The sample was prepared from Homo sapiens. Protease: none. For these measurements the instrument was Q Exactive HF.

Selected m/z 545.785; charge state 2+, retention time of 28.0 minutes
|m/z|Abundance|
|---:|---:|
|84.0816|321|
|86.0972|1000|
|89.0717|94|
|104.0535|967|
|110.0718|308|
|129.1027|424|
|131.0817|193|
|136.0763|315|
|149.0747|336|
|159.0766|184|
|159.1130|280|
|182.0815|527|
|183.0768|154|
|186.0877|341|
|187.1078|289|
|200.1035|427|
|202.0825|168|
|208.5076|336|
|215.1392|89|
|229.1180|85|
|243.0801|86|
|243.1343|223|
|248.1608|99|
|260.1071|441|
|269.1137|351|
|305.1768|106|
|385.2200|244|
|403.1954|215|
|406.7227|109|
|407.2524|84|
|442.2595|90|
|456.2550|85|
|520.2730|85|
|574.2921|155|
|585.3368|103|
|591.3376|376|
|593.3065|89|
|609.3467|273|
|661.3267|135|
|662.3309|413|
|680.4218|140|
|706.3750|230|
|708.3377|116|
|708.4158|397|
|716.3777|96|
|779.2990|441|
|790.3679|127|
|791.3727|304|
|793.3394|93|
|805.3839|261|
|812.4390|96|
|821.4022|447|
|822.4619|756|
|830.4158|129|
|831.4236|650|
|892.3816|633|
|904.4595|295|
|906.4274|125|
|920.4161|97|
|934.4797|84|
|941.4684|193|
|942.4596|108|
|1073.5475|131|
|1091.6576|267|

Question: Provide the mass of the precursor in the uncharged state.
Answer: That works out to 1089.555 Da: (m/z − 1.00728) × 2.

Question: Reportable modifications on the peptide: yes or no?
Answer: No, there is none to report.

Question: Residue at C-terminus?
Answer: That is tyrosine (Y).

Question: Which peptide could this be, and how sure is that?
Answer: RIHTTVNSY
How sure: 0.99

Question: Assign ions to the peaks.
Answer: [(182.0815, "y1"), (269.1137, "y2"), (407.2524, "b3"), (609.3467, "b5"), (305.1768, "b5^2+"), (708.4158, "b6"), (822.4619, "b7"), (591.3376, "b5-18"), (680.4218, "a6"), (86.0972, "immonium L/I"), (110.0718, "immonium H"), (136.0763, "immonium Y")]
Further peaks fit a co-eluting peptide: MQNMSIHTK (2+, m/z 545.26): y2 248.1608, b2 260.1071, y3 385.2200, y5 585.3368, y6 716.3777, y7 830.4158